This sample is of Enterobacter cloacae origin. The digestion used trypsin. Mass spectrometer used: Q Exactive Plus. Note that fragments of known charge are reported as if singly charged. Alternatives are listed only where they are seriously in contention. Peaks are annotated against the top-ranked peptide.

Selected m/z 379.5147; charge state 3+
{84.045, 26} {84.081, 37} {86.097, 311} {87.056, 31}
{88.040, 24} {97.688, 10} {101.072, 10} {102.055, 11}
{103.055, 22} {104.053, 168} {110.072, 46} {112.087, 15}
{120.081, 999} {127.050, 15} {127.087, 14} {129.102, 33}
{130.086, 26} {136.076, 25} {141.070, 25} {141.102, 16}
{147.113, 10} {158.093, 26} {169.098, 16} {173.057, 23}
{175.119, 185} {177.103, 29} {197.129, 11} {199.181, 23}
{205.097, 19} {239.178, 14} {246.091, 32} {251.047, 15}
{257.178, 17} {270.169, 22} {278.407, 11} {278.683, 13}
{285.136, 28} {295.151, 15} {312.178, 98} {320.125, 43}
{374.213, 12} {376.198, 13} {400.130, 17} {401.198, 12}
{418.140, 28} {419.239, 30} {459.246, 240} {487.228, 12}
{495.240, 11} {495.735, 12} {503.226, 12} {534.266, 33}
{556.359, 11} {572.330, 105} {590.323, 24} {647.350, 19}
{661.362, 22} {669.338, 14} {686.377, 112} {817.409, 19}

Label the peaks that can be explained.
Imm-L/I at 86.10, Imm-N at 87.06, Imm-D at 88.04, Imm-M at 104.05, Imm-H at 110.07, Imm-R-NH3 at 112.09, Imm-F at 120.08, y1-NH3 at 158.09, internal-GD at 173.06, y1 at 175.12, a2 at 177.10, b2 at 205.10, internal-MN at 246.09, internal-FH at 285.14, y2-NH3 at 295.15, y2 at 312.18, b3 at 320.13, internal-GDMN at 418.14, y3 at 459.25, y8^2+ at 495.24, y4 at 572.33, y5-NH3 at 669.34, y5 at 686.38, y6 at 817.41

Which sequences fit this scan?
FGDMNIFHR
Estimated confidence: 99%

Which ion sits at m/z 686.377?
mz=686.377; ion=y5; description=the last 5 residues (NIFHR), charge 1+

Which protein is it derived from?
Cell division protein ZipA (zipA, A0A330GIE0), residues 226 to 234 (shared; other genes: 1).